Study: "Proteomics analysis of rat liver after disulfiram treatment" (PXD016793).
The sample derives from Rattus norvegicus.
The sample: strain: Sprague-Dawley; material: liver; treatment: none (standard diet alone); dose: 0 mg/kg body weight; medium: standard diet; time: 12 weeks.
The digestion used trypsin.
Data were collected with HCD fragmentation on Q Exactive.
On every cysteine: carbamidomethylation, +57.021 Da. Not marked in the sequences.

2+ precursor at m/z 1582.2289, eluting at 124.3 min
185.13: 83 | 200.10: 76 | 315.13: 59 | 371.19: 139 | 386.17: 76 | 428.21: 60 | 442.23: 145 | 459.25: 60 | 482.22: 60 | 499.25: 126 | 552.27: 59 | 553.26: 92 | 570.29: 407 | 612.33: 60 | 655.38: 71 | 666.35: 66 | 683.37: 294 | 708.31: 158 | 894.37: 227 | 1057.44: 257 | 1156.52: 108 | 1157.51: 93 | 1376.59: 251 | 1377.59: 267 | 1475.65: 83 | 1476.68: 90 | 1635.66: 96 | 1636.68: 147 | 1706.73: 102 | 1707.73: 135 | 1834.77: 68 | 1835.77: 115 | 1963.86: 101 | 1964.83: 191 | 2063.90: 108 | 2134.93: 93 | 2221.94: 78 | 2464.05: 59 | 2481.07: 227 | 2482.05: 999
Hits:
#1 ALADAQIPYSAVEQACVGYVYGESTCGQR [confident]
PTMs: only the fixed ones
Molecular formula: C135H207N37O47S2
Bonds covered: 15 of 28
Source protein: Sterol carrier protein 2 (Scp2, A6JYU0)
Order taken from the database: A1-L2, A3-D4, P8-V12, G18-Y19, G22-E23, S24-R29
Fragment ions:
185.13: 83 (b2) | 200.10: 76 (int. AQ) | 315.13: 59 (int. DAQ) | 371.19: 139 (b4) | 386.17: 76 (int. ADAQ) | 428.21: 60 (int. DAQI) | 442.23: 145 (b5) | 459.25: 60 (?) | 482.22: 60 (?) | 499.25: 126 (?) | 552.27: 59 (b6-H2O) | 553.26: 92 (b6-NH3) | 570.29: 407 (b6) | 612.33: 60 (?) | 655.38: 71 (a7) | 666.35: 66 (b7-NH3) | 683.37: 294 (b7) | 708.31: 158 (y6) | 894.37: 227 (y8) | 1057.44: 257 (y9) | 1156.52: 108 (y10) | 1157.51: 93 (?) | 1376.59: 251 (y12) | 1377.59: 267 (y12 isotope) | 1475.65: 83 (y13) | 1476.68: 90 (?) | 1635.66: 96 (y14) | 1636.68: 147 (y14 isotope) | 1706.73: 102 (y15) | 1707.73: 135 (y15 isotope) | 1834.77: 68 (y16) | 1835.77: 115 (y16 isotope) | 1963.86: 101 (y17) | 1964.83: 191 (?) | 2063.90: 108 (?) | 2134.93: 93 (?) | 2221.94: 78 (?) | 2464.05: 59 (y22-NH3) | 2481.07: 227 (y22) | 2482.05: 999 (?)